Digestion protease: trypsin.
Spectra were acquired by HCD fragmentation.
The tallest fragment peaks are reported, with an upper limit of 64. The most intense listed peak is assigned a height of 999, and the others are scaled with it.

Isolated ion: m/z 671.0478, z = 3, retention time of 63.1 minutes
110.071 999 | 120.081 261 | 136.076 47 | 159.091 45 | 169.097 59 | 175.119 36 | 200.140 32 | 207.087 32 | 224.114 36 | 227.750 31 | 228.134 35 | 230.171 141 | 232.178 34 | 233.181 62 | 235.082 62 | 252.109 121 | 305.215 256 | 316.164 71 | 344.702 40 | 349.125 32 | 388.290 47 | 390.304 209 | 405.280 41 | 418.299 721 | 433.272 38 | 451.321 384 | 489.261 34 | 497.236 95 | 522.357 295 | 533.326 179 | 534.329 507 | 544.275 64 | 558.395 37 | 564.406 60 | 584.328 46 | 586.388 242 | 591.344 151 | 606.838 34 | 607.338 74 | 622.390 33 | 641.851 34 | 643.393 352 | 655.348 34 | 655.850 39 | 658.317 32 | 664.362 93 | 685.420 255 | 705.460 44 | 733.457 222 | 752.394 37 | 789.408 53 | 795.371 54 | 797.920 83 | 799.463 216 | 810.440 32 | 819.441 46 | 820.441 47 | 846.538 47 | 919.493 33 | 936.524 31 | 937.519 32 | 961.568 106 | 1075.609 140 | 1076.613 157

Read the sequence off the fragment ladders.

Converting the precursor at m/z 671.0478 (3+) to neutral mass gives 2010.122 Da.

y series, reading in from the C-terminus, initial value water plus a proton (19.018):
y1 451.321: +432.303 = K(+304.21)
y2 522.357: +71.036 = A
y3 685.420: +163.063 = Y
y4 799.463: +114.043 = N
y5 936.524: +137.061 = H
Last y ion to MH+: 1074.60 = a gap, left open

Here is the b series, read from the N-terminus and starting from a proton (1.007):
b1 418.299: +417.292 = L/I with the terminal +304.21
b3 586.388: +168.089 = a gap that could be A + P
b4 733.457: +147.069 = F
b5 846.538: +113.081 = L/I
b6 961.568: +115.030 = D
b7 1075.609: +114.041 = N

From these steps alone: (tmtpro)-L[168.089 Da]FLDNHNYAK(tmtpro). L is written for L/I.

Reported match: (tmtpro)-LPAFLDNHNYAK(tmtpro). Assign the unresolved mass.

The gap of 168.089 is PA, calculated 168.090.
Calculated mass 2010.118 Da; observed 2010.122 Da.

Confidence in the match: 99%
What each peak is: 110.07: imm H; 120.08: imm F; 136.08: imm Y; 169.10: internal PA; 224.11: internal NH-CO; 252.11: internal NH; 305.22: whole tag; 316.16: internal PAF; 390.30: a1; 418.30: b1; 451.32: y1; 522.36: y2; 544.28: internal PAFLD; 558.40: a3; 586.39: b3; 606.84: b8++; 655.35: b9-NH3++; 655.85: b9-NH3++ isotope; 658.32: internal PAFLDN; 685.42: y3; 705.46: a4; 733.46: b4; 799.46: y4; 846.54: b5; 919.49: y5-NH3; 936.52: y5; 937.52: y5 isotope; 961.57: b6; 1075.61: b7; 1076.61: b7 isotope